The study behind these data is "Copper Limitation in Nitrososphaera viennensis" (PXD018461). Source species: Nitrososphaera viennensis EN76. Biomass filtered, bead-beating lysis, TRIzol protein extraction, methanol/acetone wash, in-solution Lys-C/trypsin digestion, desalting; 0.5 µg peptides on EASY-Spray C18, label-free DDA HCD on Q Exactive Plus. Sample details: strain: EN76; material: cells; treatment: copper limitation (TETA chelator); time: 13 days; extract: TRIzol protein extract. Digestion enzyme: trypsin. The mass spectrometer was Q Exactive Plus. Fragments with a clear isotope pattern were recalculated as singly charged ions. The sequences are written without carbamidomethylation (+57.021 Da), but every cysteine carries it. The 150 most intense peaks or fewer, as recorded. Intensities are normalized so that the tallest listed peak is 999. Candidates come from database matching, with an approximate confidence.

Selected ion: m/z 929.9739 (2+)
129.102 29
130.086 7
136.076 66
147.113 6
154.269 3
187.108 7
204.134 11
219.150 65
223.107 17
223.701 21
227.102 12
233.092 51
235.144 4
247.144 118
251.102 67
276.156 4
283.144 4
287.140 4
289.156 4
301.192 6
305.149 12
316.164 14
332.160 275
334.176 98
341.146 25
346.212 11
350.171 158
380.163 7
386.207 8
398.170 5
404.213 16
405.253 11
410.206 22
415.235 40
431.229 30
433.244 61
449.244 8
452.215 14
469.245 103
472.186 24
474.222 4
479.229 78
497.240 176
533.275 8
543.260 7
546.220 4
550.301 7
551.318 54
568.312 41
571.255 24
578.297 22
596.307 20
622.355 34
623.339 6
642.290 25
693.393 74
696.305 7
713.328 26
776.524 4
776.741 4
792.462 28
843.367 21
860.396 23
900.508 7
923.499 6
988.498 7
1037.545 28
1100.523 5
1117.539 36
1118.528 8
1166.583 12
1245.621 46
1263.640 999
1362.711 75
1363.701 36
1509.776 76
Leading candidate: YSVFVPENMVAAFKEK (prob. 0.99)
Elemental formula: C87H131N19O24S
Calculated mass: 1857.9335 Da
Intensity explained: 87%
Cleavages seen: 13 of 15
Neutral mass: 1857.933 Da
Fragment ions:
ion	m/z
y1-H2O	129.102
y1-NH3	130.086
Imm-Y	136.076
y1	147.113
internal-SV	187.108
internal-VF-CO	219.150
a2	223.107
internal-PE	227.102
b2-H2O	233.092
internal-VF	247.144
b2	251.102
y2	276.156
internal-SVF-H2O	316.164
b3-H2O	332.160
internal-SVF	334.176
internal-PEN	341.146
internal-VFV	346.212
b3	350.171
internal-SVFV	433.244
a4	469.245
internal-PENM	472.186
b4-H2O	479.229
b4	497.240
y4	551.318
a5	568.312
internal-PENMV	571.255
b5-H2O	578.297
b5	596.307
y5	622.355
internal-PENMVA	642.290
y6	693.393
y7	792.462
y8	923.499
y9	1037.545
y10	1166.583
y11-H2O	1245.621
y11	1263.640
y12	1362.711
y13	1509.776